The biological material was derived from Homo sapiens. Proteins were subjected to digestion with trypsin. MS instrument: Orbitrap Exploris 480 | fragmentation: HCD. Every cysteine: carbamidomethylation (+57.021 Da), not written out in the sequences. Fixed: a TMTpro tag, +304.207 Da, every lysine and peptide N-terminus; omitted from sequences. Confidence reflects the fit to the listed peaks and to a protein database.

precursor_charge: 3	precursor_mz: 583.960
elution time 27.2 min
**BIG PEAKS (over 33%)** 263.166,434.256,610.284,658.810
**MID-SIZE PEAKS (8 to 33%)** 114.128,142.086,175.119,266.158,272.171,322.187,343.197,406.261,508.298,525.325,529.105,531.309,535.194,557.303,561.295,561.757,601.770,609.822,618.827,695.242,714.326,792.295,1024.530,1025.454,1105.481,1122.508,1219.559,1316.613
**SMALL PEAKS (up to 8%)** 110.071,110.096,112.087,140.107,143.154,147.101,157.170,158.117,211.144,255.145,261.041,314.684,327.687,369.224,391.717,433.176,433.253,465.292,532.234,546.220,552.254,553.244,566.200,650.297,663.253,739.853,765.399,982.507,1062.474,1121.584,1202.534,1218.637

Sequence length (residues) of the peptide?
A total of 11 residues.

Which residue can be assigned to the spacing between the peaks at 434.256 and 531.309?
Gap 97.053: proline (P), residue mass 97.053.

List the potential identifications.
EPPPY(+79.97)QEPRPR (prob. 99%)

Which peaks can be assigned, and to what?
ion	m/z
imm R-NH3	112.087
y1	175.119
y2-NH3	255.145
y4 2+	263.166
y2	272.171
y5 2+	327.687
y6 2+	391.717
a1	406.261
b1	434.256
y4-NH3	508.298
y4	525.325
b2	531.309
internal-PPPY(+79.97)	535.194
y8-NH3 2+	553.244
y8 2+	561.757
internal-PPY(+79.97)Q	566.200
y9-NH3 2+	601.770
y9 2+	610.284
y10-NH3 2+	650.297
y10 2+	658.810
internal-PPPY(+79.97)Q	663.253
internal-PPY(+79.97)QE	695.242
b9 2+	739.853
y6-NH3	765.399
internal-PPPY(+79.97)QE	792.295
y7	1025.454
y8-NH3	1105.481
y8	1122.508
y9-NH3	1202.534
y9	1219.559
y10	1316.613